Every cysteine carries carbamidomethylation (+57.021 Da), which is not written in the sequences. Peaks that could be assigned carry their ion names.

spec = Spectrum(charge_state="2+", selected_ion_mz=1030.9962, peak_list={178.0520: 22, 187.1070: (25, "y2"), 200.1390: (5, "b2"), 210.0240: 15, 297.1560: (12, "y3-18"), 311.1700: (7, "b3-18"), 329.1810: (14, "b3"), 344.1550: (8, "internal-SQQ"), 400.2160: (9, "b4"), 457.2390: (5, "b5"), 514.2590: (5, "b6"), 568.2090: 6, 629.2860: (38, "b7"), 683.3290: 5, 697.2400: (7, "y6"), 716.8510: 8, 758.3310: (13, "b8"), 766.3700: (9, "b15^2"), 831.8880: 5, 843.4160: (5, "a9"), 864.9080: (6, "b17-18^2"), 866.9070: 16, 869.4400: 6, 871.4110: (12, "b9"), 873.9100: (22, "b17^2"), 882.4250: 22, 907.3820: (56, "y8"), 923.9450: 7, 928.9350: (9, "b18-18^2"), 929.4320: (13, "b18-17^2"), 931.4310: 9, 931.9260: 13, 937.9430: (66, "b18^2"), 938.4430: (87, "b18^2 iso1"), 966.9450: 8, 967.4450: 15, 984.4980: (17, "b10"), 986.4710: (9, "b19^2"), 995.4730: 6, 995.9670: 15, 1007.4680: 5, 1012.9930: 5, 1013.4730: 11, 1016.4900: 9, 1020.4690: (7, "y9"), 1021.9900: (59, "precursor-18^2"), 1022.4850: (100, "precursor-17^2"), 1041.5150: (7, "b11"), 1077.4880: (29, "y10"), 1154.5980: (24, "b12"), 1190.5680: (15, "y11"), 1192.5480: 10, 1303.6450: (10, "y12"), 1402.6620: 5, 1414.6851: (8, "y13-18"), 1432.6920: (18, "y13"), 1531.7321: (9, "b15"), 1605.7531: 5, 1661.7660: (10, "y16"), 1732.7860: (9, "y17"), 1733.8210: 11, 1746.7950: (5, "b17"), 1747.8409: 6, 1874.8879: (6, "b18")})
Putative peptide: KAEAGGDELLGLPLESQQPA and a calcium ion in place of two protons (+37.947 Da), position not fixed by the fragments
Posterior probability: 90%
Neutral mass: 2059.978 Da

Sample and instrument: Species of origin: Arabidopsis thaliana. Proteolytic enzyme: trypsin. Measurements were performed with Q Exactive as the instrument.